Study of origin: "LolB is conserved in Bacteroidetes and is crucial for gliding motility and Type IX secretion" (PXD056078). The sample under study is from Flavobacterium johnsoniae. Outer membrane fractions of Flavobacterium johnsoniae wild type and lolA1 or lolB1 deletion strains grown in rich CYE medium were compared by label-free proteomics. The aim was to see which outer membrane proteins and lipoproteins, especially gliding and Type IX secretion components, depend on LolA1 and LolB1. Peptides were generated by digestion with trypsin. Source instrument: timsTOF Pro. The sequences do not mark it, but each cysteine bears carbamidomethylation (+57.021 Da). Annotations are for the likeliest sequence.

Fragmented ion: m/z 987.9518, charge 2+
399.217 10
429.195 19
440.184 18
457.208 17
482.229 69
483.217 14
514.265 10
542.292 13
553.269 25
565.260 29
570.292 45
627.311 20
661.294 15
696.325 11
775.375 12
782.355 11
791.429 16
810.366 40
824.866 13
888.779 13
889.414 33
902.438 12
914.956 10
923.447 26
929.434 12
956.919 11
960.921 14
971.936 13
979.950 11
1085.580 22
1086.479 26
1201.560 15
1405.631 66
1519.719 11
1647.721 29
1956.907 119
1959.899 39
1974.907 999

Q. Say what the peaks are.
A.
* 440.184 = b5-NH3
* 457.208 = b5
* 482.229 = y4
* 553.269 = b6-NH3
* 570.292 = b6
* 627.311 = b7
* 810.366 = y7
* 889.414 = b9
* 902.438 = y16^2
* 923.447 = y8
* 1201.560 = y10
* 1405.631 = y12

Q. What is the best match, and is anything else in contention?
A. GNGVEIGFDYLDNVYGDK
Estimated confidence: 0.98

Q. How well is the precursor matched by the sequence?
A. The expected m/z is 987.9576, making the error -5.9 ppm.